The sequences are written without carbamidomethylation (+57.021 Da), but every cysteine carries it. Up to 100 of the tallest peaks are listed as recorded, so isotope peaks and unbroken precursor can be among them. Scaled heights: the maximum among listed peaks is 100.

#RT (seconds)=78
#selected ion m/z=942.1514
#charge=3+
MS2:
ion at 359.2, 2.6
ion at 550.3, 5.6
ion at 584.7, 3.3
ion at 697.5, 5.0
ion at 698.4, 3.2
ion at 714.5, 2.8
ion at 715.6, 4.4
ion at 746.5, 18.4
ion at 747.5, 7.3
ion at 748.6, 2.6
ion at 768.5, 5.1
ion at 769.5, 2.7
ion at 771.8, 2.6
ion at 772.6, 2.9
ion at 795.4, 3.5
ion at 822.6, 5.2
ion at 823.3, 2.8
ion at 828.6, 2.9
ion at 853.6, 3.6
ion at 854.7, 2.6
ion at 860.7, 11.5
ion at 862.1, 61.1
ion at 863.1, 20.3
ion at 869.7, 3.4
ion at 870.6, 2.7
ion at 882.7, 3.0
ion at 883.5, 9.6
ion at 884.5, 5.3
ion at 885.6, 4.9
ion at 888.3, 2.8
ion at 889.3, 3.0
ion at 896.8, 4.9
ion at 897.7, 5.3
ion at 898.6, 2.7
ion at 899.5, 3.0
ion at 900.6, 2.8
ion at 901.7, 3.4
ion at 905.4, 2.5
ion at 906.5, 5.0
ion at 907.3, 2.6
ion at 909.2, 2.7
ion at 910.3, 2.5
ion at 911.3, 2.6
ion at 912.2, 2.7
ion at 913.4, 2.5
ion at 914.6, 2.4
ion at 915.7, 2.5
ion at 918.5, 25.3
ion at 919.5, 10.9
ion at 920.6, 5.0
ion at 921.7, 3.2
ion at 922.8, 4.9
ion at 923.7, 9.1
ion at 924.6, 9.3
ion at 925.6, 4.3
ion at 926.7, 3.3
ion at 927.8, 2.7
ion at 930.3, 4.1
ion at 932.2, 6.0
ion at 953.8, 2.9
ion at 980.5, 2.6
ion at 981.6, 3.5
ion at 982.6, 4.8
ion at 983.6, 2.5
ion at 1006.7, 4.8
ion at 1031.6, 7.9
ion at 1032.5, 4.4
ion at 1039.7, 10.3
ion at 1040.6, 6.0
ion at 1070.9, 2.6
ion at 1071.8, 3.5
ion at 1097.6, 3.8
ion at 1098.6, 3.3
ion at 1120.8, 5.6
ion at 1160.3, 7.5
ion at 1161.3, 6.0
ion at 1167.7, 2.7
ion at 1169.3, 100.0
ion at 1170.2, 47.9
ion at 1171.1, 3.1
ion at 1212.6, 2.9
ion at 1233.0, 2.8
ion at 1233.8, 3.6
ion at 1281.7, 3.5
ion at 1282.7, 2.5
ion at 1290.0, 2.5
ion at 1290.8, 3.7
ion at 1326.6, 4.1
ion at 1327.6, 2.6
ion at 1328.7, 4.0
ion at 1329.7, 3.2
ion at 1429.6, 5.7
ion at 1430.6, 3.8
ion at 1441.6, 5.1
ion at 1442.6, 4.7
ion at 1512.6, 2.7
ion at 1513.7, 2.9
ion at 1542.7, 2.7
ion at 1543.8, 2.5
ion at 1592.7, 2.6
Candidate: M[+15.9949]LNKPVEEVNIITCHLGNGGSVSAIR - 99%
Modifications: oxidation on M1
Elemental formula: C119H202N36O39S2
Calculated monoisotopic mass: 2823.4371 Da
Precursor error: -1.7 ppm
Bonds covered: 5 of 25
Precursor neutral mass: 2823.432 Da
Residues the ladder does not order: M1-E7, E8-C14, H15-G17, G19-S23, A24-R26
Peak assignments: 359.2 y3+, 746.5 y8+, 747.5 y8+ iso1, 828.6 b7+, 860.7 y9+, 1039.7 b9-NH3+ or b18++, 1167.7 y12+

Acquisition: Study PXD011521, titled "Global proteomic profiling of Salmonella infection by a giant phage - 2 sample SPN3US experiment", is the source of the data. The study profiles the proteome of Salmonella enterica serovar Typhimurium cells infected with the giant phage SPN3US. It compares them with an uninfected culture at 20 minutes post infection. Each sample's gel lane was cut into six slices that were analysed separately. Peptides were produced with trypsin as the protease. Mass spectrometer used: LTQ Orbitrap Velos. Expect fragment mass errors of up to 0.5 m/z.